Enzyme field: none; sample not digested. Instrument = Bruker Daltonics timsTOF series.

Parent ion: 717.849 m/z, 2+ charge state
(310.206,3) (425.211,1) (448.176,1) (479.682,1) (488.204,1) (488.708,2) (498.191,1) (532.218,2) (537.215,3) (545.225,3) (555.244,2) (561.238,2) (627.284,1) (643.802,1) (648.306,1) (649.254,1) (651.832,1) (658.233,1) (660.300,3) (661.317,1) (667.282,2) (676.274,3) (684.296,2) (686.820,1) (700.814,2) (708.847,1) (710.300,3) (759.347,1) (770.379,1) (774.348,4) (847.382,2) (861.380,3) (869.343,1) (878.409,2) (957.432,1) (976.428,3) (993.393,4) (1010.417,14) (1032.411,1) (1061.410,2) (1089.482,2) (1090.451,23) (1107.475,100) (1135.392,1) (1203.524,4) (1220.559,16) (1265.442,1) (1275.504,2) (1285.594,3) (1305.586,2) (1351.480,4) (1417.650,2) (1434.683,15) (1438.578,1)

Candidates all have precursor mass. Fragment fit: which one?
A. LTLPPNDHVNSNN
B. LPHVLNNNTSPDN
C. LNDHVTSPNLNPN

LTLPPNDHVNSNN, option A. b and y ions that find a matching peak: 7 for A, 2 for B and 2 for C.

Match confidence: 0.99
Annotation: 1107.475: y(10), 1090.451: y(10)-17, 1220.559: y(11), 1434.683: precursor, 1010.417: y(9), 1203.524: y(11)-17, 993.393: y(9)-17, 660.300: int. PPNDHV, 1285.594: b(12)-17, 310.206: b(3)-18, 545.225: y(10)-18^2, 684.296: y(6), 561.238: int. PPNDH, 1089.482: y(10)-18, 667.282: y(6)-17, 661.317: y(12)^2, 448.176: y(4), 708.847: precursor-18^2, 651.832: b(12)^2